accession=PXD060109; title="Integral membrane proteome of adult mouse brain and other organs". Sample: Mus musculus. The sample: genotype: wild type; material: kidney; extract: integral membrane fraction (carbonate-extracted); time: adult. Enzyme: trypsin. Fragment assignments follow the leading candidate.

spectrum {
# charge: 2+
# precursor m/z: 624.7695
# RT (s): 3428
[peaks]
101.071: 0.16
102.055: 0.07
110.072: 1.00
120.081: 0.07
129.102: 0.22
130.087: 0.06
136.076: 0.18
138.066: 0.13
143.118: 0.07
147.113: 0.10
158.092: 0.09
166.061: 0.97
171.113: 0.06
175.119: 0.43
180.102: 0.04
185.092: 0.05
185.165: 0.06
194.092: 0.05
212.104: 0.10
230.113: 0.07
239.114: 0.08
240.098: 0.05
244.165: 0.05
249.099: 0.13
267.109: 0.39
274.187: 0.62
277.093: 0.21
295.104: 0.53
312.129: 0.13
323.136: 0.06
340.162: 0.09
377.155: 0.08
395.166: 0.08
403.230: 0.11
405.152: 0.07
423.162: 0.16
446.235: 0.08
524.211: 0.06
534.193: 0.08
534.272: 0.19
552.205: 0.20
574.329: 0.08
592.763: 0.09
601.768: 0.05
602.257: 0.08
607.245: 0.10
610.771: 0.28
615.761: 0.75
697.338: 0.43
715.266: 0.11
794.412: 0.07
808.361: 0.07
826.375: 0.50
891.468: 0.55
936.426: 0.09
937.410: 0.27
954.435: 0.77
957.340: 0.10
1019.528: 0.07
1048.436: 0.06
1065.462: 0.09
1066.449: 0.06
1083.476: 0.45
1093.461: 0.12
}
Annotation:
175.119  y1
274.187  y2
403.230  y3
534.272  y4
697.338  y5
826.375  y6
954.435  y7
1083.476  y8
166.061  b1
295.104  b2
423.162  b3
552.205  b4
715.266  b5
158.092  y1-NH3
340.162  y5-H2O 2+
808.361  y6-H2O
936.426  y7-H2O
937.410  y7-NH3
1065.462  y8-H2O
1066.449  y8-NH3
277.093  b2-H2O
405.152  b3-H2O
534.193  b4-H2O
957.340  b7-H2O
138.066  a1
267.109  a2
395.166  a3
524.211  a4
615.761  parent-H2O 2+
101.071  immonium Q
102.055  immonium E
110.072  immonium H
136.076  immonium Y
Candidate: [Formyl]-HEQEYMEVR
ID confidence: 90%
Alternatives: none
Modifications: formylation on the N-terminus; Formula: C52H77N15O19S; Mass error: +0.3 ppm; Bonds covered: 8 of 8; Protein's organism: Mus musculus; Measured neutral mass: 1247.524 Da; Order not fixed by the main ion series: none